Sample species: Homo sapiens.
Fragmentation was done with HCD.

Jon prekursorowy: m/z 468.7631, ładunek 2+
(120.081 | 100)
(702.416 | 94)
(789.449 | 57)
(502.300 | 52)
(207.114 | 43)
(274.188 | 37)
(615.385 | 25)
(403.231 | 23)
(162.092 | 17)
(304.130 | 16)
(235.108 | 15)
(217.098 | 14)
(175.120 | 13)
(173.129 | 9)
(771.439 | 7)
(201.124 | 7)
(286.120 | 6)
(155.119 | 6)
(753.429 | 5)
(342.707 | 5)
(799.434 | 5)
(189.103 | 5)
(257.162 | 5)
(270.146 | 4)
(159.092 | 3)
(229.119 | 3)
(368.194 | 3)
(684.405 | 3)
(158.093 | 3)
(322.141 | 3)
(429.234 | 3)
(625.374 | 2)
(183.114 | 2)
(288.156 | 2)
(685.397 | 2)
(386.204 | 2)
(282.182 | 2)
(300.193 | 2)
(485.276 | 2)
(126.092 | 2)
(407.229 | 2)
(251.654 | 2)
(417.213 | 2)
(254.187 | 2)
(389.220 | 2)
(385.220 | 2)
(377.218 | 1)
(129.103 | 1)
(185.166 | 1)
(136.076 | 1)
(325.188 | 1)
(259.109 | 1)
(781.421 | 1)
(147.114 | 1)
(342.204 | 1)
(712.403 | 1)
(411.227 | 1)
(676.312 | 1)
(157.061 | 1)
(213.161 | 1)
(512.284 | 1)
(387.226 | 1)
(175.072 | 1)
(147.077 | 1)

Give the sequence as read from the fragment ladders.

The precursor at m/z 468.7631 with charge 2+ has a neutral mass of 935.512 Da.

y-ion ladder, read starting at the C-terminus, from H2O plus a proton (19.018):
y1 175.120: +156.102 = R
y2 274.188: +99.068 = V
y3 403.231: +129.043 = E
y4 502.300: +99.069 = V
y5 615.385: +113.085 = L/I
y6 702.416: +87.031 = S
y7 789.449: +87.033 = S
Subtract the last y ion from the whole peptide (MH+): 147.07 = F

b-ion ladder, read starting at the N-terminus, from a single proton (1.007):
b2 235.108: +234.101 = tentatively A + Y, or F + S, or H + P, order unknown
b3 322.141: +87.033 = S

The peptide assignment is FSSLVEVR, for which the calculated mass is 935.508 Da. The mass differences alone cannot distinguish L from I.

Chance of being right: 0.99
Peaks accounted for:
immonium F 120.081
int(SS-28) 147.077
int(SS-18) 157.061
y1-17 158.093
int(SL-28) 173.129
int(SS) 175.072
y1 175.120
int(SL-18) 183.114
int(LV-28) 185.166
int(SL) 201.124
a2 207.114
int(LV) 213.161
b2-18 217.098
int(VE) 229.119
b2 235.108
y4^2 251.654
y2-17 257.162
int(SSL-18) 270.146
y2 274.188
int(SLV-18) 282.182
int(SSL) 288.156
int(SLV) 300.193
b3-18 304.130
b3 322.141
int(LVE) 342.204
y6-18^2 342.707
y3-18 385.220
y3-17 386.204
int(SSLV) 387.226
y3 403.231
b4-18 417.213
int(SLVE) 429.234
y4-17 485.276
y4 502.300
y5 615.385
y6-18 684.405
y6-17 685.397
y6 702.416
y7-18 771.439
y7 789.449